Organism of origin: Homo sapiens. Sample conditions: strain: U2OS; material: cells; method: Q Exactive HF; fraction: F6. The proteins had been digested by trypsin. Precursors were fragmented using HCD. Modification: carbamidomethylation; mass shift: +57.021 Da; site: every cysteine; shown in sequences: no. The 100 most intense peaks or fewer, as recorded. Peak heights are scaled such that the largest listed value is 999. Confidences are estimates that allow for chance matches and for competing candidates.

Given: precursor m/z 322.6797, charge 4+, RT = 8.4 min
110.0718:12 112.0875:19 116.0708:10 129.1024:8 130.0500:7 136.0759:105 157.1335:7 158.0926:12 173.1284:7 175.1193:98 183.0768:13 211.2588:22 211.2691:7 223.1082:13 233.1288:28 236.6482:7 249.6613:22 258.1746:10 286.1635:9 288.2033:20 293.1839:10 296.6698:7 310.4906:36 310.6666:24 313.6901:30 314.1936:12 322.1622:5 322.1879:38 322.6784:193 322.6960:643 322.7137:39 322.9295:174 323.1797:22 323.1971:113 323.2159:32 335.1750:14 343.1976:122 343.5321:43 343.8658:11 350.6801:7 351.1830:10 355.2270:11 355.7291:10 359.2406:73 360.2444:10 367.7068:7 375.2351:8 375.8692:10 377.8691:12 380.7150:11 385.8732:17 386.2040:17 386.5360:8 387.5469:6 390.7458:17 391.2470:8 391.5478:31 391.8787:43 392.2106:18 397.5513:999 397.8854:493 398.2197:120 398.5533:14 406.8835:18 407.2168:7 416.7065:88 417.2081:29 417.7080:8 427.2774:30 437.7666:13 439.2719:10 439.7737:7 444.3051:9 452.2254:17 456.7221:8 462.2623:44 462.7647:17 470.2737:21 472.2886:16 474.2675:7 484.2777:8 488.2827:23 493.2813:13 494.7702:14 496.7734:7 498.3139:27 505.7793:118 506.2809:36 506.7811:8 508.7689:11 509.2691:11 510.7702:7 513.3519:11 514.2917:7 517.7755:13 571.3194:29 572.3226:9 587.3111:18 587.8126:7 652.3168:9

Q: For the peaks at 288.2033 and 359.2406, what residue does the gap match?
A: They sit 71.0373 apart, and that matches alanine (A) (residue mass 71.0371).

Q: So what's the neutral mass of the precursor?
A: The neutral mass is 1286.690 Da, from (m/z − 1.00728) × 4.

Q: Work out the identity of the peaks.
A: y1 +R (175.1193); y2 +I (288.2033); y3 +A (359.2406); y4 +D (474.2675); y5 +P (571.3194); y5^2 (286.1635); y9^2 (514.2917); y9^3 (343.1976); y10^3 +Y (397.5513); b8^3 (310.4906); y1-NH3 (158.0926); y8-NH3^2 (462.2623); y9-NH3^2 (505.7793); y10-NH3^2 (587.3111); b6-NH3^2 (350.6801); b8-NH3^2 (456.7221); a2 (233.1288); precursor^4 (322.6784); imm. R-NH3 (112.0875); imm. Y (136.0759); precursor^4 M+1 (322.9295); precursor^4 M+2 (323.1797); y9^3 M+1 (343.5321); y9^3 M+2 (343.8658); y3 M+1 (360.2444); y10^3 M+1 (397.8854); y10^3 M+2 (398.2197); y10^3 M+3 (398.5533); y8-NH3^2 M+1 (462.7647); y9-NH3^2 M+1 (506.2809); y9-NH3^2 M+2 (506.7811); y5 M+1 (572.3226); y10-NH3^2 M+1 (587.8126)

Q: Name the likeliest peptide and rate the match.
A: PYSGRRPDAIR, probability 0.85

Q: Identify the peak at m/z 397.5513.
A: m/z 397.5513 = y10^3; the last 10 residues (YSGRRPDAIR), charge 3+.

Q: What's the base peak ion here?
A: At m/z 397.5513 the ion is y10^3, which denotes the last 10 residues (YSGRRPDAIR), charge 3+.

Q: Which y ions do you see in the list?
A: y1, y2, y3, y4, y5, y9 and y10.

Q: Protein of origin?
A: Tissue-type plasminogen activator (PLAT, P00750), residues 160 to 170.